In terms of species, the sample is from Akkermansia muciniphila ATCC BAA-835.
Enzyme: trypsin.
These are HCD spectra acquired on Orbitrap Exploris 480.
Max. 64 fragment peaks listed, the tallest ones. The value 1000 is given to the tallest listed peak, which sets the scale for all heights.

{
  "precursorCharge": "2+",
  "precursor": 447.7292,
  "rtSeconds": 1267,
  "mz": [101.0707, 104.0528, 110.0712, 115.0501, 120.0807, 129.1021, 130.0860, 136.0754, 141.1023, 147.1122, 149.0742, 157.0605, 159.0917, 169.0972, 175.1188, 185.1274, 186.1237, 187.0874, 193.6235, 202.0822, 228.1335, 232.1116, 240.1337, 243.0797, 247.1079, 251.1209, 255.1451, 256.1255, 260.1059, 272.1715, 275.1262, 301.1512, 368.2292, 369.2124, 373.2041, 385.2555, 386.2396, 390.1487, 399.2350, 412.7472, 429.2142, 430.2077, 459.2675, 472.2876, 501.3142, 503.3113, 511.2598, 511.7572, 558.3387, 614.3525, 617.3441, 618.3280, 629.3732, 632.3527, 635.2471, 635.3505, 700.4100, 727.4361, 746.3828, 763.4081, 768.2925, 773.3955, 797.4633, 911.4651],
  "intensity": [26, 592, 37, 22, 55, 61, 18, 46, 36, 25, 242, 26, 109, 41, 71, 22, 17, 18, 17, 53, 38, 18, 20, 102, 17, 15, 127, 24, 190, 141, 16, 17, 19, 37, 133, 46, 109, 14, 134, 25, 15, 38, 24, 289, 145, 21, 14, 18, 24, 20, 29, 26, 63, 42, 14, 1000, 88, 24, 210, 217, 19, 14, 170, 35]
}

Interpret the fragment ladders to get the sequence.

Taking the precursor at m/z 447.7292 with its charge of 2+, we get a neutral mass of 893.444 Da.

y series, C-terminal residue first, counted from water plus a proton (19.018):
y1 175.1188: +156.1010 = R
y2 272.1715: +97.0527 = P
y3 385.2555: +113.0840 = L/I
y4 472.2876: +87.0321 = S
y5 635.3505: +163.0629 = Y
y6 763.4081: +128.0576 = Q
What is left from the last y ion to MH+: 131.04 = M

Matched to MQYSLPR, 893.443 Da calc. The steps do not tell L from I, so the letters chosen there are not shown by the ladders.

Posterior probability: 0.99
Annotation: 175.1188 is y(1), 272.1715 is y(2), 385.2555 is y(3), 472.2876 is y(4), 635.3505 is y(5), 763.4081 is y(6), 260.1059 is b(2), 255.1451 is y(2)-NH3, 368.2292 is y(3)-NH3, 228.1335 is y(4)-NH3++, 617.3441 is y(5)-H2O, 618.3280 is y(5)-NH3, 746.3828 is y(6)-NH3, 373.2041 is y(6)-H2O++, 243.0797 is b(2)-NH3, 232.1116 is a(2), 101.0707 is imm(Q), 104.0528 is imm(M), 136.0754 is imm(Y)